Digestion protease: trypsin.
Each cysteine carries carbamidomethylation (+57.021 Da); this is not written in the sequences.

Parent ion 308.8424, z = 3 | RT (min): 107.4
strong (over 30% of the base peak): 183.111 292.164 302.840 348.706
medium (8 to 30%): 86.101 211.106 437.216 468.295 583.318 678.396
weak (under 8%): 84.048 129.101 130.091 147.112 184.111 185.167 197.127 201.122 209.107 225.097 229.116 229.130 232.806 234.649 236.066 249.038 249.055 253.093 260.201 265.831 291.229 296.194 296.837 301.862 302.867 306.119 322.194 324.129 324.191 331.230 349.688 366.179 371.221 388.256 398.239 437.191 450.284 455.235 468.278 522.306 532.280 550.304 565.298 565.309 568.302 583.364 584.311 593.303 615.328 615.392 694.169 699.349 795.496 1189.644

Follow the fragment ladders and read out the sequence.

Precursor m/z 308.8424, charge 3+, neutral mass 923.505 Da.

Here is the y series, read from the C-terminus and starting from water plus a proton (19.018):
y1 147.112: +128.094 = K
y2 260.201: +113.089 = L/I
y3 331.230: +71.029 = A
y4 468.295: +137.065 = H
y5 583.318: +115.023 = D
End of the y ladder to MH+: 341.19 = unidentified residues

What the steps support is {341.19}DHALK; they leave the rest open. Each L may be isoleucine.

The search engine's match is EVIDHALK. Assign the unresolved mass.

341.19: EVI, 341.195 by calculation
The peptide's calculated mass is 923.508 Da.

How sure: confident, 99%
Fragment matches:
m/z 348.71: y6++
m/z 302.84: p-H2O+++
m/z 292.16: y5++
m/z 583.32: y5
m/z 211.11: b2-H2O
m/z 678.40: y6-H2O
m/z 468.30: y4
m/z 437.22: int(IDHA)
m/z 324.13: int(DHA)
m/z 201.12: a2
m/z 234.65: y4++
m/z 253.09: int(DH)
m/z 331.23: y3
m/z 324.19: b3-H2O
m/z 565.31: y5-H2O
m/z 229.12: b2
m/z 147.11: y1
m/z 398.24: y7++
m/z 366.18: int(IDH)
m/z 232.81: y6+++
m/z 260.20: y2
m/z 450.28: y4-H2O
m/z 225.10: int(DH-CO)
m/z 129.10: y1-H2O